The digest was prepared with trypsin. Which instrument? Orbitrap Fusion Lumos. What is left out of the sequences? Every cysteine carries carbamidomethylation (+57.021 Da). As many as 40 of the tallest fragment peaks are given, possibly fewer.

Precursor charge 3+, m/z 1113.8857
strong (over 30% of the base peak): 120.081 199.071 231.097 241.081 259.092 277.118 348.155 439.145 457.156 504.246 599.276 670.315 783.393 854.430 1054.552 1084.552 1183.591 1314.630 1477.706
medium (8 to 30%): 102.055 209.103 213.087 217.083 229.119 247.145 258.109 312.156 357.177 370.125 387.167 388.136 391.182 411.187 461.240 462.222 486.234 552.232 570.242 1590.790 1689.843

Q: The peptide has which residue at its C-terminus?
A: Lysine, symbol K.

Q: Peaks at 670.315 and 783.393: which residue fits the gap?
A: Gap of 113.078 observed, consistent with residue mass 113.084 for leucine or isoleucine (L/I).

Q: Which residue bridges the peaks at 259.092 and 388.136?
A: Taking the difference yields 129.044, in agreement with glutamate (E), residue mass 129.043.

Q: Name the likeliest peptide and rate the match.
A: EEESLVEQFVFEALVIYMESLALAHADEK (confident)

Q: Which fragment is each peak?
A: 391.182 is y3, 462.222 is y4, 599.276 is y5, 670.315 is y6, 783.393 is y7, 854.430 is y8, 1054.552 is y10, 1183.591 is y11, 1314.630 is y12, 1477.706 is y13, 1590.790 is y14, 1689.843 is y15, 259.092 is b2, 388.136 is b3, 241.081 is b2-H2O, 370.125 is b3-H2O, 457.156 is b4-H2O, 570.242 is b5-H2O, 102.055 is a1, 231.097 is a2, 199.071 is int. ES-H2O, 209.103 is int. AH, 217.083 is int. ES, 229.119 is int. VE, 247.145 is int. FV, 258.109 is int. EQ, 277.118 is int. FE, 348.155 is int. FEA, 357.177 is int. VEQ, 461.240 is int. FEAL, 504.246 is int. VEQF, 120.081 is F immonium